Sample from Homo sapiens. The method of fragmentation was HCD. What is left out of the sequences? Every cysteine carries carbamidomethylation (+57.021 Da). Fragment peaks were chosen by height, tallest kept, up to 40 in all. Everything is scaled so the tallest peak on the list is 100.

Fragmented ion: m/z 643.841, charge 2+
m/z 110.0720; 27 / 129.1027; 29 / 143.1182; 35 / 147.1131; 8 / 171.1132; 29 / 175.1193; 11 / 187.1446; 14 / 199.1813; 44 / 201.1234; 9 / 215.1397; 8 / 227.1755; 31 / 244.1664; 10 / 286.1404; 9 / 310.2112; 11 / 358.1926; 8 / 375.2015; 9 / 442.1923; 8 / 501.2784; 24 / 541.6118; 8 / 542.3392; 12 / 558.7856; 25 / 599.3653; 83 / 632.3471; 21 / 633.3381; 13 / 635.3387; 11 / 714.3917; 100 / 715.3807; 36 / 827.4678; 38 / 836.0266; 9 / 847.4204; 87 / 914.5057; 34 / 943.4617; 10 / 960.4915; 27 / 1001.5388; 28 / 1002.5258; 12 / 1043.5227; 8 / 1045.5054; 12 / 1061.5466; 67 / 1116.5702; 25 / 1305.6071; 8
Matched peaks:
y1-H2O 129.1027
a2 143.1182
y1 147.1131
b2 171.1132
int SL 201.1234
y2 244.1664
b3 286.1404
b5-H2O 442.1923
y10^2+ 501.2784
y5 542.3392
y11^2+ 558.7856
y6 599.3653
y7 714.3917
y8 827.4678
y9 914.5057
y10 1001.5388
b11 1043.5227
y11 1116.5702
What it could be:
#1 GLDSSLDGAARPK (confidence 99%)
PTMs: none
Formula: C53H91N17O20
Explained intensity: 51%
Precursor neutral mass: 1285.667 Da
Order not fixed by the main ion series: G1-L2, A9-R11